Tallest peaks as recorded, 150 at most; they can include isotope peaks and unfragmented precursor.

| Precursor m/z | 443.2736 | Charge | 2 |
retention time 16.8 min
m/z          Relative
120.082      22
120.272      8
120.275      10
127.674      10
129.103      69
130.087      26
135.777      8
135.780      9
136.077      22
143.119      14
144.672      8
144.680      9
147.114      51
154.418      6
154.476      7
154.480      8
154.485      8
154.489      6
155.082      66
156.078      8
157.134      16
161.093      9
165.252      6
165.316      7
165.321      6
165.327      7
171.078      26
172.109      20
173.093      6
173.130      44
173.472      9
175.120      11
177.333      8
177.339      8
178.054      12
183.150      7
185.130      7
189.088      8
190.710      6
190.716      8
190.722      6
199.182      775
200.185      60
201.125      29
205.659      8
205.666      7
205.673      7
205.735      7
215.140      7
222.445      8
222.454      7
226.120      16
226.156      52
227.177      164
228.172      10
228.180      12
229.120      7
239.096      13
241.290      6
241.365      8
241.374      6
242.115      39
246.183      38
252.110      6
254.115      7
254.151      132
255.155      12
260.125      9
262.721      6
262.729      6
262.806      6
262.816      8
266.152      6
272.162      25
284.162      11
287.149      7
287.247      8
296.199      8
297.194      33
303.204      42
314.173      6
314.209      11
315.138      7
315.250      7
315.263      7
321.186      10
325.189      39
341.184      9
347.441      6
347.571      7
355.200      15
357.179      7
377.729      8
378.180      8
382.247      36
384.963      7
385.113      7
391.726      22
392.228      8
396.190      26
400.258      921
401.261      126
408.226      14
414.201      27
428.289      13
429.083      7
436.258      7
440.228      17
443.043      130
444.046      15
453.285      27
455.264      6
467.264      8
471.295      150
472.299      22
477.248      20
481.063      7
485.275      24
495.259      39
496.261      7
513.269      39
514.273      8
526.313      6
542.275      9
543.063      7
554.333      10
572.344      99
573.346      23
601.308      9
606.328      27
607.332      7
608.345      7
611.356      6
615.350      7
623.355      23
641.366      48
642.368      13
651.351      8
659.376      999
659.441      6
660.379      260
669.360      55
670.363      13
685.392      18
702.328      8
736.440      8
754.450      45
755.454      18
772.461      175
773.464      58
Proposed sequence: LLSTAPGVK - 99%
Modified residues: none | Formula: C40H72N10O12 | Precursor error: -0.5 ppm | Matched intensity: 78% | Backbone bonds with an ion: 8 of 8 | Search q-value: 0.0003 | Taxon: Kuenenia stuttgartiensis | Observed mass: 884.533 Da
Ions assigned:
147.114 y1
246.183 y2
303.204 y3
400.258 y4
471.295 y5
572.344 y6
659.376 y7
772.461 y8
227.177 b2
314.209 b3
129.103 y1-H2O
130.087 y1-NH3
228.172 y2-H2O
382.247 y4-H2O
554.333 y6-H2O
641.366 y7-H2O
321.186 y7-H2O^2+
754.450 y8-H2O
377.729 y8-H2O^2+
296.199 b3-H2O
199.182 a2
155.082 internal-PG
161.093 internal-ST-CO
171.078 internal-ST-H2O
173.093 internal-TA
173.130 internal-LS-CO
189.088 internal-ST
201.125 internal-LS
226.120 internal-APG
242.115 internal-STA-H2O
254.151 internal-PGV
260.125 internal-STA
325.189 internal-APGV
357.179 internal-STAP
200.185 a2 iso1
228.180 b2 iso1
255.155 internal-PGV iso1
401.261 y4 iso1
472.299 y5 iso1
573.346 y6 iso1
642.368 y7-H2O iso1
660.379 y7 iso1
755.454 y8-H2O iso1
773.464 y8 iso1

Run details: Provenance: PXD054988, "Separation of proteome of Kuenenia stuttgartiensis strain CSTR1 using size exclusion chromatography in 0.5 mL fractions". Source organism: Candidatus Kuenenia stuttgartensis. Conditions of this sample: run type: fraction series; strain: CSTR1; material: cell extract; extract: size exclusion fraction F3 (0.5 mL); fraction: F3. Protease used: trypsin. Fragmentation: HCD; instrument: Orbitrap Fusion.